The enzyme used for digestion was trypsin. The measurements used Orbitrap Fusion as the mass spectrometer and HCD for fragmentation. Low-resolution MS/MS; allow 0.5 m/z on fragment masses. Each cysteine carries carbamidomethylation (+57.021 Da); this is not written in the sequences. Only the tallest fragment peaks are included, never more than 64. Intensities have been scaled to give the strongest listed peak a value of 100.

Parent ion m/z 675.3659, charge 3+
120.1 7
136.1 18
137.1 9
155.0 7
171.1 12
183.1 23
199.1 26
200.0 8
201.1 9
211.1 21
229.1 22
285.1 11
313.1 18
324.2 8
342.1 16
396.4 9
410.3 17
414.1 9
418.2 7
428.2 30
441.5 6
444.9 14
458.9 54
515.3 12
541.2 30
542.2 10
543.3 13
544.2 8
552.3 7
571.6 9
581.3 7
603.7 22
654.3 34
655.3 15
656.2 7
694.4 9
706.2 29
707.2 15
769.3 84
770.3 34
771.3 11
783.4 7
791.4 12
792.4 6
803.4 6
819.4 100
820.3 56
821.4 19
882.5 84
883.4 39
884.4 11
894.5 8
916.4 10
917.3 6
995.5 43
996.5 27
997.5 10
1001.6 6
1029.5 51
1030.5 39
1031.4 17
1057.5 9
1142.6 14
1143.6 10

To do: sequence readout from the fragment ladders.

For the precursor at m/z 675.3659 in charge state 3+, the neutral mass is 2023.076 Da.

Reading the y ions from the C-terminus, with water plus a proton (19.018) as the start:
y 155.0: +136.0 = a gap, left open
y 313.1: +158.1 = perhaps A + S, or G + T (order unknown)
y 428.2: +115.1 = D
y 541.2: +113.0 = L/I
y 654.3: +113.1 = L/I
y 769.3: +115.0 = D
y 882.5: +113.2 = L/I
y 995.5: +113.0 = L/I
From the last y ion up to MH+: 1028.6 = a gap, left open

Beginning at a proton (1.007), read the b ions from the N-terminus:
b2 285.1: +284.1 = perhaps F + H, or H + M(+15.99), or K/Q + R (order unknown)
b3 414.1: +129.0 = E
b4 543.3: +129.2 = E
b5 706.2: +162.9 = Y
b6 819.4: +113.2 = L/I
b7 916.4: +97.0 = P
b8 1029.5: +113.1 = L/I
b9 1142.6: +113.1 = L/I

So far the sequence reads <284.1>EEYLPLLLDLLD<158.1><136.0>, with masses in place of the unread parts. Read L as L or I.

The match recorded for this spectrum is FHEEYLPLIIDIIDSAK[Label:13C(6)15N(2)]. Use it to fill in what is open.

The gap of 284.1 is FH, calculated 284.127.
The gap of 158.1 is SA, calculated 158.069.
The gap of 136.0 is K[Label:13C(6)15N(2)], calculated 136.109.
The whole peptide comes to 2023.076 Da, against 2023.076 measured.

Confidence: confident, 99%
Peak labels: imm. Y = 136.1, y1 = 155.0, b2 = 285.1, y3 = 313.1, b6²⁺ = 410.3, b3 = 414.1, y4 = 428.2, y8²⁺ = 441.5, b7²⁺ = 458.9, b8²⁺ = 515.3, y5 = 541.2, y5 iso1 = 542.2, b4 = 543.3, b9²⁺ = 571.6, y11²⁺ = 603.7, y6 = 654.3, y6 iso1 = 655.3, b5 = 706.2, b5 iso1 = 707.2, y7 = 769.3, y7 iso1 = 770.3, b6 = 819.4, b6 iso1 = 820.3, y8 = 882.5, y8 iso1 = 883.4, b7 = 916.4, b7 iso1 = 917.3, y9 = 995.5, y9 iso1 = 996.5, b8 = 1029.5, b8 iso1 = 1030.5, b9 = 1142.6, b9 iso1 = 1143.6